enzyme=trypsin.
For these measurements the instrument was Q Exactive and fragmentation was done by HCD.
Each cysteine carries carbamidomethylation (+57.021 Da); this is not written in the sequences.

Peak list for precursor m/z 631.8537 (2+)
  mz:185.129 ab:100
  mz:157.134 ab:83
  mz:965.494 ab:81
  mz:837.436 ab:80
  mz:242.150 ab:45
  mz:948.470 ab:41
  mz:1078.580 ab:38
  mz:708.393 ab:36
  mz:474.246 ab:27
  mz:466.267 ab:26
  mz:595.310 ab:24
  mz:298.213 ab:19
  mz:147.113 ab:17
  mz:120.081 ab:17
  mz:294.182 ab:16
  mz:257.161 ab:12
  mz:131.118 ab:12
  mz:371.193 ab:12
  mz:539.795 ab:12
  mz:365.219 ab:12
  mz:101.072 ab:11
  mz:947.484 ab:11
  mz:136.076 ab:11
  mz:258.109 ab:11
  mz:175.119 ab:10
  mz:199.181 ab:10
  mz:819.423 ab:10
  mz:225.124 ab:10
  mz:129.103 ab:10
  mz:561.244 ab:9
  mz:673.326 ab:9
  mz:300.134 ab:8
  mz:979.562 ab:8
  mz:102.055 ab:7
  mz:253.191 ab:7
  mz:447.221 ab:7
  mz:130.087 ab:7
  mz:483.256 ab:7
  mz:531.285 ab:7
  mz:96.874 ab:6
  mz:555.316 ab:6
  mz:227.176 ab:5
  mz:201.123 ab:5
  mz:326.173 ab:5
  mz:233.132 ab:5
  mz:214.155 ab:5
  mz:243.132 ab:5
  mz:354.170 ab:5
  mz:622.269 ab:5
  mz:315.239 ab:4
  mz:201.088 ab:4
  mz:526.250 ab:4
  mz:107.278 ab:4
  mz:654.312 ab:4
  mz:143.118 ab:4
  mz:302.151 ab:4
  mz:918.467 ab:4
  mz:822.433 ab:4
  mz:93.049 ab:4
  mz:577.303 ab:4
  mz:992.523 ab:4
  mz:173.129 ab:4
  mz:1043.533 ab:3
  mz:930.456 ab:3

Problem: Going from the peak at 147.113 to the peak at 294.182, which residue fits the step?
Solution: Peak-to-peak difference 147.069; matches phenylalanine (F), residue mass 147.068.

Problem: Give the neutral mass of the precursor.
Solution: A neutral mass of 1261.693 Da follows from (m/z − 1.00728) × 2.

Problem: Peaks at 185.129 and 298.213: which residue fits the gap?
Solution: Delta = 113.084; match: leucine or isoleucine (L/I) (residue mass 113.084).

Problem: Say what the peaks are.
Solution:
- 101.07: imm. Q
- 102.06: imm. E
- 120.08: imm. F
- 129.10: y1-H2O
- 130.09: y1-NH3
- 147.11: y1
- 157.13: a2
- 185.13: b2
- 199.18: int LI-CO
- 214.16: int IQ-CO
- 225.12: int EL-H2O
- 227.18: int LI
- 242.15: int IQ
- 243.13: int EL
- 258.11: int QE
- 294.18: y2
- 298.21: b3
- 365.22: y3
- 371.19: int IQE
- 466.27: y4
- 474.25: y8-H2O^2
- 483.26: y8^2
- 531.29: y9-NH3^2
- 539.80: y9^2
- 555.32: b5
- 577.30: y5-H2O
- 595.31: y5
- 708.39: y6
- 819.42: y7-H2O
- 837.44: y7
- 947.48: y8-H2O
- 948.47: y8-NH3
- 965.49: y8
- 1078.58: y9

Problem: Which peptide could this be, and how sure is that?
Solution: {"ALIQELETAFK": "99%"}

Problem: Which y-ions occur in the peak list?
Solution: y1, y2, y3, y4, y5, y6, y7, y8 and y9.

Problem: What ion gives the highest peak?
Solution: The ion at m/z 185.129 is b2, corresponding to the first 2 residues (AL), charge 1+.